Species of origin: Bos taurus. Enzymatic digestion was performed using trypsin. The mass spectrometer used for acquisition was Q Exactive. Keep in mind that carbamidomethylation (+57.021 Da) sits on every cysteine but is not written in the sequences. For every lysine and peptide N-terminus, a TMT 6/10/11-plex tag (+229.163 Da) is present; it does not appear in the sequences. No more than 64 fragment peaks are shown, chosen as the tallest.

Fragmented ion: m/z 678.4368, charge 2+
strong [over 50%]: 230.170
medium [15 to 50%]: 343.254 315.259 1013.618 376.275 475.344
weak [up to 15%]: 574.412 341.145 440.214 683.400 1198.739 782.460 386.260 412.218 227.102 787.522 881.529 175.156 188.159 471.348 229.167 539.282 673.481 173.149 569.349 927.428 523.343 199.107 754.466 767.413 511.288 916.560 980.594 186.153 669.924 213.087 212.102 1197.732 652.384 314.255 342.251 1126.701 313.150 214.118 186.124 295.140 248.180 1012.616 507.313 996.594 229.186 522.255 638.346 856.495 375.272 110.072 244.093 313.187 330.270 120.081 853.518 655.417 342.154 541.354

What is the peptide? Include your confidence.
LPENVVVK [0.99]

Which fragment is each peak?
186.12 [internal NV-CO]; 199.11 [internal PE-CO]; 214.12 [internal NV]; 227.10 [internal PE]; 230.17 [cleaved tag]; 244.09 [internal EN]; 313.19 [internal NVV]; 315.26 [a(1)]; 341.15 [internal PEN]; 343.25 [b(1)]; 376.28 [y(1)]; 440.21 [internal PENV]; 475.34 [y(2)]; 507.31 [y(7)(2+)]; 539.28 [internal PENVV]; 541.35 [a(3)]; 569.35 [b(3)]; 574.41 [y(3)]; 638.35 [internal PENVVV]; 669.92 [prec-NH3(2+)]; 673.48 [y(4)]; 754.47 [a(5)]; 782.46 [b(5)]; 787.52 [y(5)]; 881.53 [b(6)]; 916.56 [y(6)]; 980.59 [b(7)]; 996.59 [y(7)-NH3]; 1013.62 [y(7)]

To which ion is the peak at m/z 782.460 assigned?
Peak m/z 782.460 -> b(5): the first 5 residues (LPENV), charge 1+.